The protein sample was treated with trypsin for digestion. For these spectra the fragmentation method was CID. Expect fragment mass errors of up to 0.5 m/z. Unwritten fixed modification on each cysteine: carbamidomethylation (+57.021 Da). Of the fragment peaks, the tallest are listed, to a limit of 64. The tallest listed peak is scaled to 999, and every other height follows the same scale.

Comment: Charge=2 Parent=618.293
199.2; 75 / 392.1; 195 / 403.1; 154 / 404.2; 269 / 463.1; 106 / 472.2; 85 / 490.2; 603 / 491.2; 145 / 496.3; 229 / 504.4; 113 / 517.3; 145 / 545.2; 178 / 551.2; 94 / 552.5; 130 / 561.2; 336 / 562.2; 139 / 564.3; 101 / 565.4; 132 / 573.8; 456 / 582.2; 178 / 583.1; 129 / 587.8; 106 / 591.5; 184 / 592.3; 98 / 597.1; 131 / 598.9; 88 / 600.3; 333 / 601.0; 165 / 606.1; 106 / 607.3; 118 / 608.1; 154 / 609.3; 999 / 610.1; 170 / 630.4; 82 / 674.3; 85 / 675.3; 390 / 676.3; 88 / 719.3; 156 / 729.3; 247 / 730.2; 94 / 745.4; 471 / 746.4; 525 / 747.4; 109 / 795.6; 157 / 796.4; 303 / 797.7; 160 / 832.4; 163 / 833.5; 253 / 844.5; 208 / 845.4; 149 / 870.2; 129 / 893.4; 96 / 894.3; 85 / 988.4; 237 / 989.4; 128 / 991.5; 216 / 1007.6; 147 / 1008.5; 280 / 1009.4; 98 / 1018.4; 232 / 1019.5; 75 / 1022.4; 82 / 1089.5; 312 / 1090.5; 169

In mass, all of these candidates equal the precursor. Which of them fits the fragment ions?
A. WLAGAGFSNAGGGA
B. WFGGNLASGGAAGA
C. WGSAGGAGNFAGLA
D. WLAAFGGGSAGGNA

Answer: B
Ion types: b and y; matched: 1 for A, 10 for B, 1 for C and 0 for D.

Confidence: confident
Explained peaks: y6 = 403.1 | y7 = 490.2 | y8 = 561.2 | y9 = 674.3 | b6 = 675.3 | b7 = 746.4 | b8 = 833.5 | b11 = 1018.4 | b12 = 1089.5 | y7-H2O = 472.2 | b5-NH3 = 545.2 | parent-H2O²⁺ = 609.3 | y7+i = 491.2 | b6+i = 676.3 | b7+i = 747.4 | b11+i = 1019.5 | b12+i = 1090.5